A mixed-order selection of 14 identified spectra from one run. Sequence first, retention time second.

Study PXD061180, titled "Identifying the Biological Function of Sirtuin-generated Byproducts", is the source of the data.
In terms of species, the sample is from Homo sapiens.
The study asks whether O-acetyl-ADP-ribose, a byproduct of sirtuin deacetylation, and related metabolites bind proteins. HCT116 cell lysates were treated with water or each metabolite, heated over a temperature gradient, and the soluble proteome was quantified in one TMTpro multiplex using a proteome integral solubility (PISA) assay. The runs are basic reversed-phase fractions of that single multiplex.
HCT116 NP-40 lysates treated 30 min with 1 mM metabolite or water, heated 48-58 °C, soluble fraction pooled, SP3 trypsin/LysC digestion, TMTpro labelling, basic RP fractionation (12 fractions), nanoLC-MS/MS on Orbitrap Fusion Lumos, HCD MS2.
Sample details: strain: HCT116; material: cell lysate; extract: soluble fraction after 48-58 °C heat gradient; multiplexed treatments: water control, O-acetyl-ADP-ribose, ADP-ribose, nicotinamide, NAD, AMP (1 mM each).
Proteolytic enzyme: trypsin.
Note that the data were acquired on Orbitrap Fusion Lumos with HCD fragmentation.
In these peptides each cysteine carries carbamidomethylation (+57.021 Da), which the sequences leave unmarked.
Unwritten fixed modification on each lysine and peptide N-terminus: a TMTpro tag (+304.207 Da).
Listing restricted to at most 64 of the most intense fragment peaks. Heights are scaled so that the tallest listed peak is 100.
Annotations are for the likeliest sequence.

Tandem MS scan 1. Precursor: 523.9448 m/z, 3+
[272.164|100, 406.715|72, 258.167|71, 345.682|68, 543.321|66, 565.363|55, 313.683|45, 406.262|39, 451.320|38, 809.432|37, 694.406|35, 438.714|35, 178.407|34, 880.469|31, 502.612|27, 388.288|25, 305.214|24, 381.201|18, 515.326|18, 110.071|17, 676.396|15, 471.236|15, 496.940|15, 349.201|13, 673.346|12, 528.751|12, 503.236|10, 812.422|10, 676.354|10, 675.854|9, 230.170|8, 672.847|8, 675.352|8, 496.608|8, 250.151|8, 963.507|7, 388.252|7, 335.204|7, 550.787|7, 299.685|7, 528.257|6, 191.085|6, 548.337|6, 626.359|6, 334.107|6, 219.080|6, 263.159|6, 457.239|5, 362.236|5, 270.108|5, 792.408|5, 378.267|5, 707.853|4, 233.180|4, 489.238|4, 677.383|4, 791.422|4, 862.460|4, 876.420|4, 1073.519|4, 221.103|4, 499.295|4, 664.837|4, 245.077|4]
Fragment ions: 272.164: b2^2+ | 345.682: b3^2+ | 543.321: b2 | 565.363: y2 | 406.262: b1 | 451.320: y1 | 809.432: y4 | 694.406: y3 | 438.714: b5^2+ | 880.469: y5 | 502.612: precursor-64^3+ | 305.214: tag ion | 381.201: b4^2+ | 515.326: a2 | 110.071: imm. H | 676.396: y3-18 | 503.236: b6^2+ | 812.422: b5-64 | 963.507: y6-64 | 191.085: internal-M(+15.99)A-28 | 548.337: y2-17 | 626.359: b3-64 | 334.107: internal-M(+15.99)AD | 219.080: internal-M(+15.99)A | 263.159: b2-18^2+ | 792.408: y4-17 | 378.267: a1 | 677.383: y3-17 | 791.422: y4-18 | 862.460: y5-18 | 876.420: b5 | 245.077: internal-DE
Leading candidate: THM(+15.99)ADENK (almost certain, 99%)
Retention time: 8.5 min

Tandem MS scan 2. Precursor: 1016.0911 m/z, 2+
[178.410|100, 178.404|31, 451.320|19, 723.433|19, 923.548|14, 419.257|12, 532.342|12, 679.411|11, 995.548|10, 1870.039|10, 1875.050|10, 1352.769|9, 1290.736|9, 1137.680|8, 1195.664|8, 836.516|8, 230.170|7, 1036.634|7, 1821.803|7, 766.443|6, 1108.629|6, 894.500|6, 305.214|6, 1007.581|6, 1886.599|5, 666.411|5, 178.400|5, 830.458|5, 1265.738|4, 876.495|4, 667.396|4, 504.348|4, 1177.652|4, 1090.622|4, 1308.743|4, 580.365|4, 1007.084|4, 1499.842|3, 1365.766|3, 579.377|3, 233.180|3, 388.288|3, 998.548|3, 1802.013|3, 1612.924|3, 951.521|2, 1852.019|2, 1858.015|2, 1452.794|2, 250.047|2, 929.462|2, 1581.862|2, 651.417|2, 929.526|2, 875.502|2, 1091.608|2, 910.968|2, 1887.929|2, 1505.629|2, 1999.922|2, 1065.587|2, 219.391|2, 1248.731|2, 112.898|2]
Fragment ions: 451.320: y1 | 723.433: y4 | 923.548: y6 | 419.257: b1 | 532.342: b2 | 679.411: b3 | 995.548: b6 | 1352.769: y10 | 1290.736: b9-18 | 1137.680: y8 | 1195.664: b8 | 836.516: y5 | 1036.634: y7 | 766.443: b4 | 1108.629: b7 | 894.500: b5 | 305.214: tag ion | 1007.581: precursor-17^2+ | 666.411: y3 | 1265.738: y9 | 876.495: b5-18 | 504.348: a2 | 1177.652: b8-18 | 1090.622: b7-18 | 1308.743: b9 | 1007.084: precursor-18^2+ | 1499.842: y11 | 1365.766: b10 | 579.377: y2 | 1612.924: y12 | 1452.794: b11 | 651.417: a3 | 1091.608: b7-17
Leading candidate: NLFSQTLSLGSQK (almost certain, 99%)
Retention time: 74.6 min

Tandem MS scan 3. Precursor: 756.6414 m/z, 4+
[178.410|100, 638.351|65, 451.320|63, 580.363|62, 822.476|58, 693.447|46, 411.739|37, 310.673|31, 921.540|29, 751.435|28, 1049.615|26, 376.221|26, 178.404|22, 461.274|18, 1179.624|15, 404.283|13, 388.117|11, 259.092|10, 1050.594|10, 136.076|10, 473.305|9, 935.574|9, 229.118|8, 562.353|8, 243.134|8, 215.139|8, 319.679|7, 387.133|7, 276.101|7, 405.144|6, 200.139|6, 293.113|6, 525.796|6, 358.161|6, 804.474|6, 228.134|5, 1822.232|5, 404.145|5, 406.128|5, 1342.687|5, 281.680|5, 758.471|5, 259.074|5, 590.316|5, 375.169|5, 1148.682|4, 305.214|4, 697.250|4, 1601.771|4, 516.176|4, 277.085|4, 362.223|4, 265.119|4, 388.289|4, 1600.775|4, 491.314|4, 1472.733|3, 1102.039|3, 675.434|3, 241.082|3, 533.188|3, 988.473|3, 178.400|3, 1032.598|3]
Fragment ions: 638.351: b3 | 451.320: y1 | 580.363: y2 | 822.476: b5 | 693.447: y3 | 921.540: b6 | 751.435: b4 | 1049.615: y6 | 1179.624: b8 | 404.283: b1 | 388.117: internal-EEM(+15.99)-18 | 259.092: internal-EE | 136.076: imm. Y | 473.305: b2-18 | 935.574: y5 | 229.118: internal-VE | 562.353: y2-18 | 243.134: internal-LE | 215.139: internal-LE-28 | 387.133: internal-EM(+15.99)Q-18 | 276.101: internal-M(+15.99)Q | 405.144: internal-EM(+15.99)Q | 200.139: internal-QV-28 | 293.113: internal-EY | 358.161: internal-VEE | 804.474: y4-18 | 228.134: internal-QV | 406.128: internal-EEM(+15.99) | 1342.687: b9 | 281.680: y2-18^2+ | 758.471: b5-64 | 259.074: internal-EM(+15.99)-18 | 375.169: internal-M(+15.99)QV | 1148.682: y7 | 305.214: tag ion | 1601.771: b11 iso1 | 277.085: internal-EM(+15.99) | 265.119: internal-EY-28 | 1600.775: b11 | 491.314: b2 | 675.434: y3-18 | 241.082: internal-EE-18 | 1032.598: y6-17
Leading candidate: VSM(+15.99)LAVEEYEEM(+15.99)QVNLELEK (almost certain, 99%)
Retention time: 88.2 min

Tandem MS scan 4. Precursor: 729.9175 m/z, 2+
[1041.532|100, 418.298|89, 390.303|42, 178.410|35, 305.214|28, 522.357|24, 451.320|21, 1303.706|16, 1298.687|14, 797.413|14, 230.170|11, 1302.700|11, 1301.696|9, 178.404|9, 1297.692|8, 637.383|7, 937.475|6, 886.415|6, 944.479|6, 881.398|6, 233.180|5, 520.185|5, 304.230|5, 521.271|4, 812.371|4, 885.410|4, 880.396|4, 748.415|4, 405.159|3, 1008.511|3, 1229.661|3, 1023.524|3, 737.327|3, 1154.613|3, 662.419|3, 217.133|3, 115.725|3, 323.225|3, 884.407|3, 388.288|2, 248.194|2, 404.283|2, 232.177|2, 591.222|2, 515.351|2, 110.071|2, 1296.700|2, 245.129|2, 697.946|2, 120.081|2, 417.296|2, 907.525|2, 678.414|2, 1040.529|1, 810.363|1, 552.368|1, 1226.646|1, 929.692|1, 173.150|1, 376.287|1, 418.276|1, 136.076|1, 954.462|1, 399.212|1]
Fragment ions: 1041.532: y6 | 418.298: b1 | 390.303: a1 | 305.214: tag ion | 522.357: y2 | 451.320: y1 | 797.413: y4 | 637.383: y3 | 937.475: b5 | 944.479: y5 | 520.185: internal-PFCD | 521.271: y6^2+ | 405.159: internal-PFC | 1008.511: b6 | 1023.524: y6-18 | 662.419: b3 | 217.133: internal-PF-28 | 591.222: internal-PFCDA | 515.351: b2 | 245.129: internal-PF | 120.081: imm. F | 399.212: y4^2+
Leading candidate: IPFCDAK (almost certain, 99%)
Retention time: 40.1 min

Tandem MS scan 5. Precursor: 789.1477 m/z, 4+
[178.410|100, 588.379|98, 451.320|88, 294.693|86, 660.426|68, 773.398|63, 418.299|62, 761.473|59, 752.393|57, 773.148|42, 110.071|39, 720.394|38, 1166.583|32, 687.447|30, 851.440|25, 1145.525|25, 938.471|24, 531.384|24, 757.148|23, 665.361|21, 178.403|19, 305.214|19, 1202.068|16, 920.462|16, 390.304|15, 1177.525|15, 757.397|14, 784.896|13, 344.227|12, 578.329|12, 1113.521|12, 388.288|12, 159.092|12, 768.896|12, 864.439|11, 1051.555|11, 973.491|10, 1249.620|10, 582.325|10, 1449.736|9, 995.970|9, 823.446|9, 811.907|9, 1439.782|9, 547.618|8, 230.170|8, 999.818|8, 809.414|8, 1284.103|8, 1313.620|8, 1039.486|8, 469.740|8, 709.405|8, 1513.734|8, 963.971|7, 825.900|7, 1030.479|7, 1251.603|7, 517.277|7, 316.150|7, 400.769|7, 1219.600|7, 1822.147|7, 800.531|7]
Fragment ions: 588.379: y2 | 451.320: y1 | 294.693: y2^2+ | 773.398: precursor-64^4+ iso1 | 418.299: b1 | 752.393: y10^2+ | 773.148: precursor-64^4+ | 110.071: imm. H | 720.394: y10-64^2+ | 1166.583: b7 | 687.447: y3 | 851.440: b4 | 938.471: b5 | 665.361: b3 | 305.214: tag ion | 920.462: b5-18 | 390.304: a1 | 1177.525: b17^2+ | 784.896: precursor-17^4+ | 344.227: y3^2+ | 578.329: b2 | 159.092: imm. W | 864.439: y12^2+ | 1051.555: b6 | 1249.620: b8-64 | 582.325: y7^2+ | 1449.736: b10-64 | 995.970: b14^2+ | 823.446: a4 | 1439.782: y10-64 | 547.618: y11^3+ | 1313.620: b8 | 1039.486: b15^2+ | 1513.734: b10 | 825.900: b11^2+ | 1030.479: b15-18^2+ | 316.150: internal-SLD | 400.769: y4^2+ | 800.531: y4
Leading candidate: ICSWSLDM(+15.99)LSHPQDSM(+15.99)ELVHK (almost certain, 99%)
Retention time: 63.2 min

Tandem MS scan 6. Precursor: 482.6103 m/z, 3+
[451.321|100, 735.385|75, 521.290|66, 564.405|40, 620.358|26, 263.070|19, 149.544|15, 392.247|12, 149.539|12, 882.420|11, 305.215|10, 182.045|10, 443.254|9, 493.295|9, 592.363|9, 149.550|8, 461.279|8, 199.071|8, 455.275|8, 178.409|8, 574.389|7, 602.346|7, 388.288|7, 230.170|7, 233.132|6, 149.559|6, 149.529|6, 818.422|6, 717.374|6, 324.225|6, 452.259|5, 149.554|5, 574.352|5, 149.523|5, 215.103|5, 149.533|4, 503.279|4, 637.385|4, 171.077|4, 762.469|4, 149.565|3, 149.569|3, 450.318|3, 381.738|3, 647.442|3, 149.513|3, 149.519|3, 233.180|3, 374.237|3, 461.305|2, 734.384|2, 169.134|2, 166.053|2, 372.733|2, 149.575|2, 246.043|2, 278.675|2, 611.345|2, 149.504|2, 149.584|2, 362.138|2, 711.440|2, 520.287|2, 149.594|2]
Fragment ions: 451.321: y1 | 735.385: b4 | 521.290: b2 | 564.405: y2 | 620.358: b3 | 263.070: internal-DM(+15.99) | 392.247: b1 | 882.420: b5 | 305.215: tag ion | 493.295: a2 | 592.363: a3 | 461.279: precursor-64^3+ | 602.346: b3-18 | 818.422: b5-64 | 717.374: b4-18 | 215.103: internal-VD | 503.279: b2-18 | 762.469: y4-64 | 647.442: y3-64 | 362.138: internal-VDM(+15.99) | 711.440: y3
Leading candidate: SEVDM(+15.99)LK (almost certain, 99%)
Retention time: 19.9 min

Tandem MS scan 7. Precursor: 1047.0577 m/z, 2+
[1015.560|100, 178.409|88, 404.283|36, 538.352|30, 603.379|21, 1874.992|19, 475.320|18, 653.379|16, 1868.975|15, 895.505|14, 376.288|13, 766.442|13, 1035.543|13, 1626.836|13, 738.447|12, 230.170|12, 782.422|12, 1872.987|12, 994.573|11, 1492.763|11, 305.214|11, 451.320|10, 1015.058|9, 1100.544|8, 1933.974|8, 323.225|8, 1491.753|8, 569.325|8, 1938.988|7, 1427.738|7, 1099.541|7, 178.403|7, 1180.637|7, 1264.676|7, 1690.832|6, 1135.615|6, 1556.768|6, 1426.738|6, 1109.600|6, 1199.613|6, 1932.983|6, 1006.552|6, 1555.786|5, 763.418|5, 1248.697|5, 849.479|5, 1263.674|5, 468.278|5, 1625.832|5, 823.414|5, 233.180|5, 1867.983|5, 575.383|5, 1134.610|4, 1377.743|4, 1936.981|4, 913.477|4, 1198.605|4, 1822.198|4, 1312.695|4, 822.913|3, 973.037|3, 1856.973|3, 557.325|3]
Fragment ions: 404.283: b1 | 538.352: y2 | 603.379: b3 | 475.320: b2 | 653.379: y3 | 895.505: y5 | 376.288: a1 | 766.442: b4 | 1035.543: b7-64 | 738.447: a4 | 782.422: y4 | 994.573: y6 | 305.214: tag ion | 451.320: y1 | 1015.058: precursor-64^2+ | 1100.544: b7 iso1 | 1427.738: y10-64 iso1 | 1099.541: b7 | 1180.637: y8 | 1264.676: y9-64 iso1 | 1426.738: y10-64 | 1109.600: y7 | 849.479: b5-64 | 1263.674: y9-64 | 1625.832: y12-64 | 575.383: a3 | 1134.610: b8-64 | 913.477: b5 | 1198.605: b8
Leading candidate: VAQYM(+15.99)ADVLEDSK (almost certain, 99%)
Retention time: 41.7 min

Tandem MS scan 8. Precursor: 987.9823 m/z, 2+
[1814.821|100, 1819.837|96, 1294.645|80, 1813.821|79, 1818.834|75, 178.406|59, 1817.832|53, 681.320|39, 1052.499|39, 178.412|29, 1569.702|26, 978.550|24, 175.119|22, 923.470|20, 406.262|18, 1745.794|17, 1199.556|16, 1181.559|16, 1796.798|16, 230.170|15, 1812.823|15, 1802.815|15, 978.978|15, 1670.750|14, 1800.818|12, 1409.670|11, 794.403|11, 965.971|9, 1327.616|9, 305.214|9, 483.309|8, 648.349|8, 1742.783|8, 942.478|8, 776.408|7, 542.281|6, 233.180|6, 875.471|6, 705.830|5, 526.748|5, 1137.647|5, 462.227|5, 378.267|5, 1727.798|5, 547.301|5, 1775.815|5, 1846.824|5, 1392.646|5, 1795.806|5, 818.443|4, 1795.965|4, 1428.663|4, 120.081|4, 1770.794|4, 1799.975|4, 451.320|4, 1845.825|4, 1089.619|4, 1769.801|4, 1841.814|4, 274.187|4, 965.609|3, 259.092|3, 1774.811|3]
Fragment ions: 1294.645: y10 | 681.320: b3 | 1569.702: y12 | 175.119: y1 | 923.470: y7 | 406.262: b1 | 1199.556: b7 | 1181.559: y9 | 978.978: precursor-18^2+ | 1409.670: y11 | 794.403: b4 | 1327.616: b8 | 305.214: tag ion | 648.349: y5 | 776.408: y6 | 378.267: a1 | 547.301: y4 | 1392.646: y11-17 | 1428.663: b9 | 120.081: imm. F | 274.187: y2
Leading candidate: TCDLEEFQTCLVR (almost certain, 99%)
Retention time: 53.3 min

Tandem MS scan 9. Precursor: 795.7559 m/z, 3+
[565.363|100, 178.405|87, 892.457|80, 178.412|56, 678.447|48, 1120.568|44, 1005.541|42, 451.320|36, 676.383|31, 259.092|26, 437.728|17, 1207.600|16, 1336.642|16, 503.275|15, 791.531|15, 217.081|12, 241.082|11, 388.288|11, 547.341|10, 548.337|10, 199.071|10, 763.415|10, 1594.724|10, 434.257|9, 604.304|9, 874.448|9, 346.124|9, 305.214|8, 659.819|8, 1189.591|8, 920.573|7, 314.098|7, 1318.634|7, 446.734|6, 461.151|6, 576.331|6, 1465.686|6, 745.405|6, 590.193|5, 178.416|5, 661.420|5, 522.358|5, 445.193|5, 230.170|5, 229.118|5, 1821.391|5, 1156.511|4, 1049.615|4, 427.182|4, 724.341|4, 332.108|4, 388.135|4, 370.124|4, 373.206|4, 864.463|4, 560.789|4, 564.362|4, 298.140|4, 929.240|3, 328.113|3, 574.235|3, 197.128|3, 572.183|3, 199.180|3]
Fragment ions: 565.363: y2 | 892.457: b5 | 678.447: y3 | 1120.568: b7 | 1005.541: b6 | 451.320: y1 | 676.383: b3 | 259.092: internal-EE | 1207.600: b8 | 1336.642: b9 | 791.531: y4 | 217.081: internal-ES | 241.082: internal-EE-18 | 547.341: b2 | 548.337: y2-17 | 199.071: internal-ES-18 | 763.415: b4 | 1594.724: b11 | 434.257: b1 | 874.448: b5-18 | 346.124: internal-ESE | 305.214: tag ion | 1189.591: b8-18 | 920.573: y5 | 314.098: internal-DSE-18 | 1318.634: b9-18 | 461.151: internal-DSEE | 1465.686: b10 | 745.405: b4-18 | 661.420: y3-17 | 445.193: internal-SEID | 229.118: internal-ID | 1049.615: y6 | 332.108: internal-DSE | 388.135: internal-EEE | 370.124: internal-EEE-18 | 864.463: a5 | 328.113: internal-ESE-18
Leading candidate: EIESEIDSEEELINK (almost certain, 99%)
Retention time: 63.3 min

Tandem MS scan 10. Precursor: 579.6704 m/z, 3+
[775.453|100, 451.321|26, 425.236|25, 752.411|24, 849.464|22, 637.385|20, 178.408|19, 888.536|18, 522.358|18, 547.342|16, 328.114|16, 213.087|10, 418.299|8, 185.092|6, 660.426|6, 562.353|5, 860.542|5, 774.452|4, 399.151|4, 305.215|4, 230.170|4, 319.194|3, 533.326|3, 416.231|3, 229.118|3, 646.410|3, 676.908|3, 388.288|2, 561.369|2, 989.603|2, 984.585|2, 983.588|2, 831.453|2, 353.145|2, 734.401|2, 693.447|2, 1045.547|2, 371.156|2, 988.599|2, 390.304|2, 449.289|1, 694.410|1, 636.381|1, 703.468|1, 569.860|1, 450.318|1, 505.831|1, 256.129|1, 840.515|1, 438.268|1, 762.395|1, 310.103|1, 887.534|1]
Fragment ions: 775.453: b4 | 451.321: y1 | 425.236: y5^2+ | 752.411: y4 | 849.464: y5 | 637.385: y3 | 888.536: b5 | 522.358: y2 | 547.342: b2 | 328.114: internal-PDD | 213.087: internal-PD | 418.299: b1 | 185.092: internal-PD-28 | 660.426: b3 | 860.542: a5 | 399.151: internal-PDDA | 305.215: tag ion | 319.194: y3^2+ | 416.231: y5-18^2+ | 229.118: internal-LD | 831.453: y5-18 | 734.401: y4-18 | 390.304: a1
Leading candidate: LELDIPDDAK (almost certain, 99%)
Retention time: 64.1 min

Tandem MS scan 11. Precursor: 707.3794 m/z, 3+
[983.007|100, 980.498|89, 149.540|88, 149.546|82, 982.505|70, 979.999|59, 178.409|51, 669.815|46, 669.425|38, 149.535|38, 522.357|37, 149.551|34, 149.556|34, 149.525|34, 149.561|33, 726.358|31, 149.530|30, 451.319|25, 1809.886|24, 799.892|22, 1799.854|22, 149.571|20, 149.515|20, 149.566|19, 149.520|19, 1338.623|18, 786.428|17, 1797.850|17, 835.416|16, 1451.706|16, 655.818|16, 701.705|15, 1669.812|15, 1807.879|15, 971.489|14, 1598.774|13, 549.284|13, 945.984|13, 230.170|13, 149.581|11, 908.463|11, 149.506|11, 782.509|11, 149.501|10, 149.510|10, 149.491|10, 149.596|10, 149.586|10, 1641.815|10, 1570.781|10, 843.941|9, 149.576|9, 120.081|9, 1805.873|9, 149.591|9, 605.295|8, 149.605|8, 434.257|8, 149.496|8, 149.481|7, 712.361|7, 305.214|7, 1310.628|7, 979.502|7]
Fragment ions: 669.815: b8^2+ | 669.425: y3 | 522.357: y2 | 726.358: b9^2+ | 451.319: y1 | 799.892: b10^2+ | 1338.623: b8 | 786.428: y10^2+ | 835.416: b11^2+ | 1451.706: b9 | 701.705: precursor-17^3+ | 1669.812: b11 | 1598.774: b10 | 549.284: b2 | 782.509: y4 | 1641.815: a11 | 1570.781: a10 | 843.941: y11^2+ | 120.081: imm. F | 605.295: b7^2+ | 434.257: b1 | 305.214: tag ion | 1310.628: a8
Leading candidate: EDRFENNELFAK (almost certain, 98%)
Retention time: 34.4 min

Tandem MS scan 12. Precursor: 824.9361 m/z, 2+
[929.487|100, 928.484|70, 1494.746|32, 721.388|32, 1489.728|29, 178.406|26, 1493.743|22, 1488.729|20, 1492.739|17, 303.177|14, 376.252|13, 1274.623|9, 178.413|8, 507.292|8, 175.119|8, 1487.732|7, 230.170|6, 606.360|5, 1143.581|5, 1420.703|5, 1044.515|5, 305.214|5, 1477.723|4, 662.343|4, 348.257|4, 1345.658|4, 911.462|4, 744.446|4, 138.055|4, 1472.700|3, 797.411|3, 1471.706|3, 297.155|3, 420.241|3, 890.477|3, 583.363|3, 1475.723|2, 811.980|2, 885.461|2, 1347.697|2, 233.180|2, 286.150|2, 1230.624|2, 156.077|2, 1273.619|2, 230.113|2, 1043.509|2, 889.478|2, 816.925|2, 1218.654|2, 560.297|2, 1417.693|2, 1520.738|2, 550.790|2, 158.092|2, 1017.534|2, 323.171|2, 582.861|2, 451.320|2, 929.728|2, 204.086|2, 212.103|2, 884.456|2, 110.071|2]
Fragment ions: 928.484: y8 | 721.388: b4 | 303.177: y2 | 376.252: b1 | 507.292: b2 | 175.119: y1 | 606.360: b3 | 305.214: tag ion | 348.257: a1 | 911.462: y8-17 | 297.155: internal-PAQ | 286.150: y2-17 | 1273.619: y11 | 1043.509: y9 | 889.478: b6 | 158.092: y1-17 | 1017.534: b7
Leading candidate: AMVDPAQTVEQR (almost certain, 99%)
Retention time: 23.0 min

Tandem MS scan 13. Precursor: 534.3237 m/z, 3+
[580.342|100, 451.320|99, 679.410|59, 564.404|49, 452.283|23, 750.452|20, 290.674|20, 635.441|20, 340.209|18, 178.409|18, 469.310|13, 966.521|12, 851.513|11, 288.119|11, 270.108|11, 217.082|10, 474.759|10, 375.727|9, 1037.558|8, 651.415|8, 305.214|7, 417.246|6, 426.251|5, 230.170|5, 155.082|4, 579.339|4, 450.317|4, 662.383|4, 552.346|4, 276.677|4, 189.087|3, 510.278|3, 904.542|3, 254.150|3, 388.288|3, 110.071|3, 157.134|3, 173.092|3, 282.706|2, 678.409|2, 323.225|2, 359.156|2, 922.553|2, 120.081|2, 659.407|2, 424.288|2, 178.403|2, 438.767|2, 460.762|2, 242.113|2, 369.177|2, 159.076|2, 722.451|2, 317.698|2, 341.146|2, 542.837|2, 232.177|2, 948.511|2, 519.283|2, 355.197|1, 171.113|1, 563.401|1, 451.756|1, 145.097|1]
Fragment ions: 580.342: b2 | 451.320: y1 | 679.410: b3 | 564.404: y2 | 452.283: b1 | 750.452: b4 | 635.441: y3 | 966.521: b6 | 851.513: y5 | 288.119: internal-ATD | 270.108: internal-ATD-18 | 217.082: internal-TD | 1037.558: b7 | 651.415: a3 | 305.214: tag ion | 155.082: internal-AT-18 | 662.383: b3-17 | 552.346: a2 | 189.087: internal-TD-28 | 904.542: y6-18 | 173.092: internal-AT | 282.706: y2^2+ | 359.156: internal-ATDA | 922.553: y6 | 120.081: imm. F | 424.288: a1 | 722.451: a4 | 948.511: b6-18 | 171.113: internal-VA | 145.097: internal-AT-28
Leading candidate: FQVATDALK (almost certain, 99%)
Retention time: 51.0 min

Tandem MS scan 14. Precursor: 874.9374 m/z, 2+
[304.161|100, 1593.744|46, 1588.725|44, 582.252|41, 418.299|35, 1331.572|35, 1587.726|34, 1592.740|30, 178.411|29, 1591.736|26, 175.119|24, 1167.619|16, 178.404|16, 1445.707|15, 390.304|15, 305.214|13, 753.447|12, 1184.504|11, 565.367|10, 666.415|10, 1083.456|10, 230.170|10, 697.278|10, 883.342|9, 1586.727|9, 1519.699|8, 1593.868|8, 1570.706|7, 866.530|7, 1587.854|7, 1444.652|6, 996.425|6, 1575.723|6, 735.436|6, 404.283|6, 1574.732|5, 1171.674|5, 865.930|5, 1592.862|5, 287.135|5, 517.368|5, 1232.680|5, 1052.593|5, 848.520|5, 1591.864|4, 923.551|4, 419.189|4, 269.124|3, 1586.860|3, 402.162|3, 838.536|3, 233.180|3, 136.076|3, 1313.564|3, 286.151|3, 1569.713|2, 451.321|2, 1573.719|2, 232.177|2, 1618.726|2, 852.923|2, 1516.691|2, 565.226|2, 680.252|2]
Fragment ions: 304.161: y2 | 582.252: y4 | 418.299: b1 | 1331.572: y11 | 175.119: y1 | 1167.619: b8 | 1445.707: b10 | 390.304: a1 | 305.214: tag ion | 753.447: b4 | 1184.504: y10 | 565.367: b2 | 666.415: b3 | 1083.456: y9 | 697.278: y5 | 883.342: y7 | 866.530: b5 | 996.425: y8 | 735.436: b4-18 | 865.930: precursor-18^2+ | 287.135: y2-17 | 1052.593: b7 | 848.520: b5-18 | 923.551: b6 | 419.189: y3 | 402.162: y3-17 | 838.536: a5 | 136.076: imm. Y | 1313.564: y11-18 | 286.151: y2-18 | 565.226: y4-17 | 680.252: y5-17
Leading candidate: IFTSIGEDYDER (almost certain, 99%)
Retention time: 51.3 min